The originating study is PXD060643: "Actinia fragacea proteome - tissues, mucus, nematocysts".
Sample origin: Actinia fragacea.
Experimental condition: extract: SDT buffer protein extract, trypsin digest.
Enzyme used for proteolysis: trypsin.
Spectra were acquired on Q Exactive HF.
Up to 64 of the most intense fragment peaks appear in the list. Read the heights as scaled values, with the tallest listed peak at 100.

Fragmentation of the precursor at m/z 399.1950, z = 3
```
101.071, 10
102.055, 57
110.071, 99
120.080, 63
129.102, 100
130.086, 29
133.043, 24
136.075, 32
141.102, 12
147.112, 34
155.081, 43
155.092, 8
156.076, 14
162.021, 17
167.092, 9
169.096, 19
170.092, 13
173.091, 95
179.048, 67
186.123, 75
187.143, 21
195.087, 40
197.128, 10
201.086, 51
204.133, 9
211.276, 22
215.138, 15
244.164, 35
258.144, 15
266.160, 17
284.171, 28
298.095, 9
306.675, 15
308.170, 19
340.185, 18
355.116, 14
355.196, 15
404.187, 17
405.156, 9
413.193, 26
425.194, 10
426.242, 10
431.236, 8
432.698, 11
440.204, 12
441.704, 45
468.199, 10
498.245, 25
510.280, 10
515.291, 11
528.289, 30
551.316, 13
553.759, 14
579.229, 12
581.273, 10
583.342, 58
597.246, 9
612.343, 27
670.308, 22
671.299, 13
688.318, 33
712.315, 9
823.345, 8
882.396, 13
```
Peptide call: AELGHC(+57.02)PFHK (prob. 0.99)
Mods: carbamidomethylation on C6; Theoretical neutral mass: 1194.5604 Da; Precursor error: +2.3 ppm; Intensity explained: 53%; Cleavages seen: 8 of 9; Precursor neutral mass: 1194.563 Da; Cleavage: one end was not made by the enzyme; Order not fixed by the main ion series: A1-E2
Ions assigned:
- 102.055: E immonium
- 110.071: H immonium
- 120.080: F immonium
- 129.102: y1-H2O
- 130.086: y1-NH3
- 133.043: C(cam) immonium
- 147.112: y1
- 173.091: a2
- 201.086: b2
- 266.160: y2-H2O
- 284.171: y2
- 308.170: int LGH
- 355.116: int GHC(+57.02)
- 405.156: int C(+57.02)PF
- 413.193: y6^2+
- 431.236: y3
- 441.704: y7^2+
- 468.199: int LGHC(+57.02)
- 498.245: y8^2+
- 510.280: y4-H2O
- 528.289: y4
- 553.759: y9-H2O^2+
- 671.299: y5-NH3
- 688.318: y5
- 882.396: y7